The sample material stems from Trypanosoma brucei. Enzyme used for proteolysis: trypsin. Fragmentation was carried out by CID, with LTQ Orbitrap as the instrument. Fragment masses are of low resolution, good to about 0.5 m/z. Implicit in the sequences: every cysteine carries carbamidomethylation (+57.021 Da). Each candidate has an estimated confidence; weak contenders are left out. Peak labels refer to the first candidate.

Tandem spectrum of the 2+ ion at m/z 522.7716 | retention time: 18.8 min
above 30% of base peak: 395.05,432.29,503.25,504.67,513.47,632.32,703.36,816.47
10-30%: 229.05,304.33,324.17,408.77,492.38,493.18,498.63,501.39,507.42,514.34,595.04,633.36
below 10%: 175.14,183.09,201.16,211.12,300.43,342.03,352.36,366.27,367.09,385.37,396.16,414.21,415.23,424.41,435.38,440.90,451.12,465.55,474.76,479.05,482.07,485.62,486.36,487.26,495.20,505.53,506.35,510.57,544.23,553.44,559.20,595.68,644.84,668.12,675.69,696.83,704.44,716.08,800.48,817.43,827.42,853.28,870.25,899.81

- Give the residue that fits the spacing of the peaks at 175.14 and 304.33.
  A difference of 129.19 is observed; it matches glutamate (E), residue mass 129.04.

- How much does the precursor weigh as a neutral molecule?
  By the relation M = (m/z − 1.00728) × 2, M is 1043.529 Da.

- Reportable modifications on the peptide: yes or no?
  No reportable modification.

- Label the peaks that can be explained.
  175.14  y1
201.16  a2
211.12  b2-H2O
229.05  b2
304.33  y2
324.17  b3-H2O
352.36  y6(2+)
408.77  y7(2+)
414.21  y3-H2O
415.23  y3-NH3
432.29  y3
503.25  y4
513.47  precursor-H2O(2+)
632.32  y5
633.36  y5+i
703.36  y6
704.44  y6+i
816.47  y7
817.43  y7+i

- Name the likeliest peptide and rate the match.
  {"EVLAEAQER": "99%"}

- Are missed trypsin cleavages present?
  No missed cleavages.

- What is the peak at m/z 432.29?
  At m/z 432.29: y3, corresponding to the last 3 residues (QER), charge 1+.

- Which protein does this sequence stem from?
  Histone chaperone RTT106/FACT complex subunit SPT16-like middle domain-containing protein (Tb10.61.2370, Q388G3), residues 142 to 150.

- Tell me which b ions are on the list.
  b2.